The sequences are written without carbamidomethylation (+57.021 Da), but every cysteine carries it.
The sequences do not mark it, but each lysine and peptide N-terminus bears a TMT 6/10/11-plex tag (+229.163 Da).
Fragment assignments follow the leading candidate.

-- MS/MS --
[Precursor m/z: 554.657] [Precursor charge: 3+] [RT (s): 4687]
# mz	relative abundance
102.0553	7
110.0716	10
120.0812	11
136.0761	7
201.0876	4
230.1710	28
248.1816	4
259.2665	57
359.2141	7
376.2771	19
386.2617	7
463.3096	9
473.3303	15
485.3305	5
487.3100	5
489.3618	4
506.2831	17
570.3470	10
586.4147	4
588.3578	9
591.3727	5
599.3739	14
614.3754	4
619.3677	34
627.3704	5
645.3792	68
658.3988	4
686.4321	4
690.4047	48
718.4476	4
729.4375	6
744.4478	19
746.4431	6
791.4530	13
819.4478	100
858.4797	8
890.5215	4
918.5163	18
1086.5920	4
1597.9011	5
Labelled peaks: y(1) = 376.2771, y(2) = 463.3096, b(4) = 658.3988, b(5) = 729.4375, b(6) = 858.4797, b(8) = 1086.5920, imm. E = 102.0553, tag ion = 230.1710
Peptide candidates:
#1 VDLTAELDLSK - 90%
Intensity explained: 14%
From protein: Dihydroneopterin aldolase (folB, P28823)
Organism: Bacillus subtilis
Observed mass: 1660.949 Da
Residues whose order the peaks leave open: V1-T4, L7-D8

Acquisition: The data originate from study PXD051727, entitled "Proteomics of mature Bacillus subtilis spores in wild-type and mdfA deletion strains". Derived from Bacillus subtilis PY79. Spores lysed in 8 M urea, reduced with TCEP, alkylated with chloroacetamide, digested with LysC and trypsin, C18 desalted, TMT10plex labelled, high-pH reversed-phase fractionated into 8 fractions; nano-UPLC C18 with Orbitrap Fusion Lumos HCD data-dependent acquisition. Sample conditions: strain: PY79; material: mature spores; extract: high pH reversed-phase peptide fraction; fraction: 4. For digestion, trypsin was used.